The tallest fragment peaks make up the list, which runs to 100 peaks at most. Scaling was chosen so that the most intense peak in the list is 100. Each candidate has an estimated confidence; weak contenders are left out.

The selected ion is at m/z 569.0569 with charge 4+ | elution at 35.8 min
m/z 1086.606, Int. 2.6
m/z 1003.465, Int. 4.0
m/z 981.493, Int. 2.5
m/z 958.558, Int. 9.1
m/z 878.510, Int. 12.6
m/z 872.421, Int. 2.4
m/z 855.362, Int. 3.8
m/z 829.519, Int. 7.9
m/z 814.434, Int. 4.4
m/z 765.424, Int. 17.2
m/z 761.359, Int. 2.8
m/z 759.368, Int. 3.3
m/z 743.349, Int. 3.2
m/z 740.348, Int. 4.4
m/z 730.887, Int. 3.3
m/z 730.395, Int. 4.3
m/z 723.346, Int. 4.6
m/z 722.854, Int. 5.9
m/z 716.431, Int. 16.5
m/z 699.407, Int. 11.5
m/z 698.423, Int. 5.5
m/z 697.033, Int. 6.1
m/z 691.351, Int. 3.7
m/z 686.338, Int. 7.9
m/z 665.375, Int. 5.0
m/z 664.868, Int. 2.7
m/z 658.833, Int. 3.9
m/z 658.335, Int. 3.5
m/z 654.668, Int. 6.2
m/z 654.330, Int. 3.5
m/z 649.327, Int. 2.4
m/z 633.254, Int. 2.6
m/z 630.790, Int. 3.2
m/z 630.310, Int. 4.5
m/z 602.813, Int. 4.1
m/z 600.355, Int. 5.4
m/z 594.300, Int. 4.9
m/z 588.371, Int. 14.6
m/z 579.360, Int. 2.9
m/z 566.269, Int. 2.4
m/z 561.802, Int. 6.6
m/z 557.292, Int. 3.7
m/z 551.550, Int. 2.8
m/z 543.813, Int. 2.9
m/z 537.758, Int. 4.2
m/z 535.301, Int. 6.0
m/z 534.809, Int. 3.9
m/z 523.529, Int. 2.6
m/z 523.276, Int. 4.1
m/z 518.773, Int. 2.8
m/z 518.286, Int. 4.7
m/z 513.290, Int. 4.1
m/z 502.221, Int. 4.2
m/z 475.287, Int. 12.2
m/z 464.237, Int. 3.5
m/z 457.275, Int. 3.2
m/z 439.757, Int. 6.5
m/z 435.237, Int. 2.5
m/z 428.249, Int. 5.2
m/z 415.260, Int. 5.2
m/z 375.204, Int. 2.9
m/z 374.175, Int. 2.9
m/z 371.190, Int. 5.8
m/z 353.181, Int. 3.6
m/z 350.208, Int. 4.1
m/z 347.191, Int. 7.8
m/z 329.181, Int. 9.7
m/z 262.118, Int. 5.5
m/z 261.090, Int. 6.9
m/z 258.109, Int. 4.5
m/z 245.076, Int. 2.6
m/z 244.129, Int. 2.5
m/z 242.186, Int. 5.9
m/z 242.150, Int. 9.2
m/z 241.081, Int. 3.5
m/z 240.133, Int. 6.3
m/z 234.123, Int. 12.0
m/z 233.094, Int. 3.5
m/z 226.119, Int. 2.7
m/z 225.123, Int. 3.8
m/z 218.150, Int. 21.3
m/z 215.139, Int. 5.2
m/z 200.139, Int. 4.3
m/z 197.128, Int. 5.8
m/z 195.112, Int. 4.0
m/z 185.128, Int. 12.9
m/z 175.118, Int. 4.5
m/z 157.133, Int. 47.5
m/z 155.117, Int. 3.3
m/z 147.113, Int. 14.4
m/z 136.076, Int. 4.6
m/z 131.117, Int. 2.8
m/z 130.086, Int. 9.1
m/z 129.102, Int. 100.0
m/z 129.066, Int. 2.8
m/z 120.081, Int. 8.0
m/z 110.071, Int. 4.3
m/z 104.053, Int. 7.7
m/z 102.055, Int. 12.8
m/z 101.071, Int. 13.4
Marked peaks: y1 +K = 147.113, y2 +A = 218.150, y3 +E = 347.191, y4 +K = 475.287, y5 +L = 588.371, y6 +Q = 716.431, y7 +I = 829.519, y7²⁺ = 415.260, y8 +E = 958.558, y9 +Q = 1086.606, y9²⁺ = 543.813, y10²⁺ +L = 600.355, y11²⁺ +E = 664.868, y12²⁺ +M = 730.395, y16³⁺ = 654.330, y17³⁺ +K = 697.033, b2 +AL = 185.128, b4 +KD = 428.249, b5 +E = 557.292, b6 +E = 686.338, b7 +K = 814.434, b9²⁺ +ME = 537.758, b10²⁺ +L = 594.300, b11²⁺ +Q = 658.335, b12²⁺ +E = 722.854, y1-H2O = 129.102, y1-NH3 = 130.086, y2-H2O = 200.139, y3-H2O = 329.181, y4-H2O = 457.275, y6-H2O = 698.423, y6-NH3 = 699.407, y6-NH3²⁺ = 350.208, y9-H2O²⁺ = 534.809, y9-NH3²⁺ = 535.301, b8-H2O²⁺ = 464.237, b11-H2O²⁺ = 649.327, a2 = 157.133, int ME-CO = 233.094, int LQ = 242.150, int LK = 242.186, int KD = 244.129, int DE = 245.076, int QE = 258.109, int ME = 261.090, int ELQ-H2O = 353.181, int ELQ = 371.190, int MEL = 374.175, immonium Q = 101.071, immonium E = 102.055, immonium M = 104.053, y16³⁺ isotope = 654.668, b11²⁺ isotope = 658.833
Top hit: ALKDEEKMELQEIQLKEAK
Confidence: firm, 99%
Could also be: n/a
Formula: C98H169N25O34S
Calculated mass: 2272.1984 Da
Matched intensity: 70%
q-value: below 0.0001
Species: Homo sapiens

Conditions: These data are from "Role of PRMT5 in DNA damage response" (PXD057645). In terms of species, the sample is from Homo sapiens. Protease used: trypsin. MS instrument: Orbitrap Exploris 240 | fragmentation: HCD.